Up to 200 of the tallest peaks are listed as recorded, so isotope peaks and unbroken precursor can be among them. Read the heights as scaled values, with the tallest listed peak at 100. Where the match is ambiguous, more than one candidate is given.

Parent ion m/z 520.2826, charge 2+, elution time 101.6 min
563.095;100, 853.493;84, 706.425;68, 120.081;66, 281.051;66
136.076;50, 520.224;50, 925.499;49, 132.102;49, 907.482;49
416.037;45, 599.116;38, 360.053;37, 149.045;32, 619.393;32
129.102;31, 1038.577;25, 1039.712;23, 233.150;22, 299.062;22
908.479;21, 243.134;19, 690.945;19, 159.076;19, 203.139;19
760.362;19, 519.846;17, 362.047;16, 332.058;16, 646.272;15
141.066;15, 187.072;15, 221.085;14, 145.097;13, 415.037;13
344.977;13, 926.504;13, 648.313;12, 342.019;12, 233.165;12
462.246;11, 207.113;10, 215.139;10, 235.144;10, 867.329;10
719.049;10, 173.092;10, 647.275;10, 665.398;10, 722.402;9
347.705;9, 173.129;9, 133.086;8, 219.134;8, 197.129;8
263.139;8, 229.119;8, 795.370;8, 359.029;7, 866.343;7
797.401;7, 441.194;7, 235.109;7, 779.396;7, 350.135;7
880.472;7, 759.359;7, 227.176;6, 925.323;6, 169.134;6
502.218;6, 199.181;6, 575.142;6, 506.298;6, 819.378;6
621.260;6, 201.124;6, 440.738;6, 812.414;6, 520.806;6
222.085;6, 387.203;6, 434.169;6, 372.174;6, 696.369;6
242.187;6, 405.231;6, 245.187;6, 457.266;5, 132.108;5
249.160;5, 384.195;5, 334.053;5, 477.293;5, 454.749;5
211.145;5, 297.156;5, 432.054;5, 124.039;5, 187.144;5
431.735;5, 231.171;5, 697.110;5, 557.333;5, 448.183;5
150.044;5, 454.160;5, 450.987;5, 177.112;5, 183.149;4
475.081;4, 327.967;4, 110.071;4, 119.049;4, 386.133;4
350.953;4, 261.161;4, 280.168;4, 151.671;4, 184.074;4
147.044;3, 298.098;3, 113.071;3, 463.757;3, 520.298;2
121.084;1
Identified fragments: y1 at 132.102 | y2 at 245.187 | y5 at 619.393 | y6 at 706.425 | y7 at 853.493 | b2 at 187.072 | b6 at 648.313 | y2-H2O at 227.176 | a2 at 159.076 | internal-FSAR at 462.246 | imm. F at 120.081 | imm. F isotope at 121.084
Shortlist:
* GEFSARFLL (99%)
Modifications: none
Elemental formula: C49H74N12O13
Cleavages seen: 6 of 8
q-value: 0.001
Source protein: BRISC and BRCA1-A complex member 2 (BABAM2, Q9NXR7)

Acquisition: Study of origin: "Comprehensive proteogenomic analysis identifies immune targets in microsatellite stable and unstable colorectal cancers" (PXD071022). Organism(s): Homo sapiens. Experimental condition: material: primary tumor tissue (colon); clinical group: colorectal adenocarcinoma; extract: HLA class I peptides (W6/32 immunoprecipitation). Data were acquired on peptides that had not been treated with a protease. The experiment used Orbitrap Ascend as its mass spectrometer.